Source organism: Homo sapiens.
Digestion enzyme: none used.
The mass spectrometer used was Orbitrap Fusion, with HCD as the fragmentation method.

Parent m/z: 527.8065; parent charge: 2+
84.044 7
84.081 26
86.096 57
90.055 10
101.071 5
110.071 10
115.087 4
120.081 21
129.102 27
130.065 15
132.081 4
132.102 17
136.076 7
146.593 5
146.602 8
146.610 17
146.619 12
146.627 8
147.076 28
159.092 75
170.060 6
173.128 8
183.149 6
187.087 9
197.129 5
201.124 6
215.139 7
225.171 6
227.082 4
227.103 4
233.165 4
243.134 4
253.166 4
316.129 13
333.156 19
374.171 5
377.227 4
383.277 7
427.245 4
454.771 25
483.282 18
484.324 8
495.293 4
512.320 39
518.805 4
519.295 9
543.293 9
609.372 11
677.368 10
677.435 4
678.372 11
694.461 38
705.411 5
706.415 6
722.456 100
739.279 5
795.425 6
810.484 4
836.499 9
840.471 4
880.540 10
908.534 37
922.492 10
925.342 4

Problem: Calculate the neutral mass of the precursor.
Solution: From (m/z − 1.00728) × 2 we get 1053.598 Da.

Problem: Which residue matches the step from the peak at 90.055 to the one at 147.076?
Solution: Delta = 57.021; match: glycine (G) (residue mass 57.021).

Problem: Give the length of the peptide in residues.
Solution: Number of residues: 9.

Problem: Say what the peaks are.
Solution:
y1	90.055
y2	147.076
y3	333.156
y5	543.293
b3	383.277
b4	512.320
b5	609.372
b6	722.456
b7	908.534
b7^2	454.771
b8^2	483.282
b2-NH3	253.166
b4-NH3	495.293
a4	484.324
a6	694.461
a7	880.540
precursor-H2O^2	518.805
precursor-NH3^2	519.295
internal LE-CO	215.139
internal EP	227.103
internal LE	243.134
Imm-E-H2O	84.044
Imm-L/I	86.096
Imm-W	159.092

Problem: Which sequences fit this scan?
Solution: RLLEPLWGA, confident, 99%